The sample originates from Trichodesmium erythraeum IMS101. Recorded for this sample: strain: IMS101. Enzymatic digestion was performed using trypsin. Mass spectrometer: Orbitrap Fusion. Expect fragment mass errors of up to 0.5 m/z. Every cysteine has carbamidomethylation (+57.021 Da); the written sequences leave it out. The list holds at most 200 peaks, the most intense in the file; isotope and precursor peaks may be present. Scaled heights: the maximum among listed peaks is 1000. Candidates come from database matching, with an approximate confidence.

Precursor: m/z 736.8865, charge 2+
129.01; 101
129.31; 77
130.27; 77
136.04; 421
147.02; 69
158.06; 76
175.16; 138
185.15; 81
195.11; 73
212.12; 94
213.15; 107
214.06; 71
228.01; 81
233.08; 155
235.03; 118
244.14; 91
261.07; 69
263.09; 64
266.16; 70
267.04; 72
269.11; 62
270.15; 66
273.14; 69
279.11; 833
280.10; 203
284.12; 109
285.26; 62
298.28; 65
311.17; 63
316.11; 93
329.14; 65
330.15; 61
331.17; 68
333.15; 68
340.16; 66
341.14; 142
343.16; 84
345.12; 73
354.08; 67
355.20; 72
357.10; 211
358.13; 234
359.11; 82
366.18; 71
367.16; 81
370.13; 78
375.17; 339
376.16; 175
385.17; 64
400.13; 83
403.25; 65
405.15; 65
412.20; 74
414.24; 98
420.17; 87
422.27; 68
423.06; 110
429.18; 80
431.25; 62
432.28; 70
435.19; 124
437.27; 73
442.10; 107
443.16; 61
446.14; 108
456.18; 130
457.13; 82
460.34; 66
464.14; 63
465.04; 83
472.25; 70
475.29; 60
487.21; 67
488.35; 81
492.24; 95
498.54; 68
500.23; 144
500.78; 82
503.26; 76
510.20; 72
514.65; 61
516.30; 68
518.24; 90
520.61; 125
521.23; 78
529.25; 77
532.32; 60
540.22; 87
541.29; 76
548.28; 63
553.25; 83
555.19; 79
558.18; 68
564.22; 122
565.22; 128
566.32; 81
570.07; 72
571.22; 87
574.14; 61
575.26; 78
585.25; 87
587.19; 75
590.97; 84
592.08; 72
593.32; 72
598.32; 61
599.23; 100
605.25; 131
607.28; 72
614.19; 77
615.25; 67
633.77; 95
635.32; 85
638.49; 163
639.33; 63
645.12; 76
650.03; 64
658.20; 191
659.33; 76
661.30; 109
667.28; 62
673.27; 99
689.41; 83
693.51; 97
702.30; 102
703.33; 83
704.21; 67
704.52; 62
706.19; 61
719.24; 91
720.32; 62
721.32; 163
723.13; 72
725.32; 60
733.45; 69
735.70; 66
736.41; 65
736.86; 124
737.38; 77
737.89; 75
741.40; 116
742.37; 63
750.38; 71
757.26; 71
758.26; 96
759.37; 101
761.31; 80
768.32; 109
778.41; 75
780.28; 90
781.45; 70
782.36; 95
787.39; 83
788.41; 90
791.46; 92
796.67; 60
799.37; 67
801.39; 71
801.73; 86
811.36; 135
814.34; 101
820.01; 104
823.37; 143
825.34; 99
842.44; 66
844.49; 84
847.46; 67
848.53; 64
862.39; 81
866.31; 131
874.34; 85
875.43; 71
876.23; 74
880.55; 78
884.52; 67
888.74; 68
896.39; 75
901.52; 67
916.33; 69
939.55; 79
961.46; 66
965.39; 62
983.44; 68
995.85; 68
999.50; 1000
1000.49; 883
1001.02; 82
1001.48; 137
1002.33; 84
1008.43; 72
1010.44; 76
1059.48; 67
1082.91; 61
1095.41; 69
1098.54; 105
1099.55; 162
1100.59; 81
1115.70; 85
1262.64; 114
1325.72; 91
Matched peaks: 175.16 -> y1, 565.22 -> y4, 702.30 -> y5, 801.39 -> y6, 999.50 -> y8, 1098.54 -> y9, 212.12 -> b2, 375.17 -> b3, 571.22 -> b5, 435.19 -> y3-NH3, 548.28 -> y4-NH3, 884.52 -> y7-H2O, 195.11 -> b2-NH3, 357.10 -> b3-H2O, 358.13 -> b3-NH3, 456.18 -> b4-H2O, 553.25 -> b5-H2O, 136.04 -> imm(Y), 359.11 -> b3-NH3 13C
Rank 1: NPYVPTVHLNYR 99%
Modifications: none; Share of listed intensity explained: 17%; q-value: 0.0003; Protein match: Oxygen-dependent coproporphyrinogen-III oxidase (hemF, Q116P7); Location: 115-126; Neutral mass: 1471.758 Da